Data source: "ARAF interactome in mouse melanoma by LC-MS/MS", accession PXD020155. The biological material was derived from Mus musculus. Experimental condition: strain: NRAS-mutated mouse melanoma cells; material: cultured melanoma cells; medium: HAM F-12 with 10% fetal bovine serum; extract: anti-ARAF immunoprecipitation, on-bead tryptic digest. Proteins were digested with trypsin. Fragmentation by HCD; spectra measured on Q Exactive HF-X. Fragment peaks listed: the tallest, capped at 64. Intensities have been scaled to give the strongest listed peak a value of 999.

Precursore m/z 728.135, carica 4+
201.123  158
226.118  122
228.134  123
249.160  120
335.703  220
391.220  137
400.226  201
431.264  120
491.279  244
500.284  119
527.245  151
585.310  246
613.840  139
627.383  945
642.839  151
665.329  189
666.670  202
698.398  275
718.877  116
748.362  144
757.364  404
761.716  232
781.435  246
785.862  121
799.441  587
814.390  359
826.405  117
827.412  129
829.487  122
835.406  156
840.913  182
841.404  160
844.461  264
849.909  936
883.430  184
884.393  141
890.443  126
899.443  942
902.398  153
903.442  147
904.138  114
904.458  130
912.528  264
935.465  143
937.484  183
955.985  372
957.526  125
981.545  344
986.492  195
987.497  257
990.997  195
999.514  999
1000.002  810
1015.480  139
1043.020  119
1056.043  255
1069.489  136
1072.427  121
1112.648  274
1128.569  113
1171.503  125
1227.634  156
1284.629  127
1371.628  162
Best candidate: VTNRNITLSLVANPSHLEAVDPVVQGK, carrying a calcium ion in place of two protons (+37.947 Da) at an undetermined site (confidence 0.90)
Protein match: 2-oxoglutarate dehydrogenase-like, mitochondrial (Ogdhl, E9Q7L0) | Location: 367-393 | Measured neutral mass: 2908.511 Da
Fragment matches: 201.123 -> b2; 228.134 -> internal-NI; 391.220 -> b7-H2O²⁺; 400.226 -> b7²⁺; 431.264 -> y4; 491.279 -> b9-H2O²⁺; 500.284 -> b9²⁺; 585.310 -> b5; 627.383 -> y6; 665.329 -> y12²⁺; 666.670 -> b18³⁺; 698.398 -> b6; 748.362 -> y14-H2O²⁺; 757.364 -> y14²⁺; 761.716 -> b21³⁺; 781.435 -> b7-H2O; 799.441 -> b7; 814.390 -> y15²⁺; 840.913 -> y16-H2O²⁺; 841.404 -> y16-NH3²⁺; 849.909 -> y16²⁺; 890.443 -> y17-H2O²⁺; 899.443 -> y17²⁺; 912.528 -> b8; 937.484 -> y26³⁺; 955.985 -> y18²⁺; 981.545 -> b9-H2O; 990.997 -> b18-NH3²⁺; 999.514 -> b18²⁺; 1056.043 -> y20²⁺; 1112.648 -> b10